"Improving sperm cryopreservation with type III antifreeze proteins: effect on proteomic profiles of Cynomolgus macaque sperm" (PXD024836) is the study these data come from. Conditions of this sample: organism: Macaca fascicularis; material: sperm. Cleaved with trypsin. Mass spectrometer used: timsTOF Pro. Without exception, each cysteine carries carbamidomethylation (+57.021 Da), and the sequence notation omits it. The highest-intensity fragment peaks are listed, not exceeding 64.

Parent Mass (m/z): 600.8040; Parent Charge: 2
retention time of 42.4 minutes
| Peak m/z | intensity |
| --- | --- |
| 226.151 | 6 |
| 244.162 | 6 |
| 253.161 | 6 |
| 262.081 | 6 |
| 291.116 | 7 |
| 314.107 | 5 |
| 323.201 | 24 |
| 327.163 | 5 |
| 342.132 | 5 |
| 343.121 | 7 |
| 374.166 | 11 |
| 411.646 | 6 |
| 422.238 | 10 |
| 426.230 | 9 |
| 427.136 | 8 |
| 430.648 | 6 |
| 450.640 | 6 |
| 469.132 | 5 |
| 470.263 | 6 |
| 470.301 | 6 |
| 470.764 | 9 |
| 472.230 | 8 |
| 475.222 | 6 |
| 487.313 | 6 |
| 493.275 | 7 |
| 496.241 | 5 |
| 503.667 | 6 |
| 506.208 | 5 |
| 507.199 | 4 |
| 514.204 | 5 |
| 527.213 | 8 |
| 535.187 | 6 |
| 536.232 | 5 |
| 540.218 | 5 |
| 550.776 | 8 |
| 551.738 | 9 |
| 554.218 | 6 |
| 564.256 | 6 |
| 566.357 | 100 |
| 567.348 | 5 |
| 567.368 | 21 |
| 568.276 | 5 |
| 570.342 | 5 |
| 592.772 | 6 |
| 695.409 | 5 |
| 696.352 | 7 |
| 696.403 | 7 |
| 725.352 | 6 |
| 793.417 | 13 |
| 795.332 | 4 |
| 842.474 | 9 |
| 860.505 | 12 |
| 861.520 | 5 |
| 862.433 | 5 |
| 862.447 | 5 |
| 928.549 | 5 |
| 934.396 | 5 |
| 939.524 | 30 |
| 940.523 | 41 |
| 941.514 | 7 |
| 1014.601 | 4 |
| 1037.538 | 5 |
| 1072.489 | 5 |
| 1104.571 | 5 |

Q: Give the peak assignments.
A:
m/z 566.357: y5
m/z 939.524: y8
m/z 374.166: PFE internal
m/z 842.474: y7
m/z 226.151: y2-18
m/z 244.162: y2
m/z 262.081: b2
m/z 470.263: y8^2
m/z 568.276: PFEPP internal
m/z 506.208: b4
m/z 695.409: y6

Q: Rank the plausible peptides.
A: TCPFEPPKPK
Match confidence: 0.98
Not ruled out: nothing close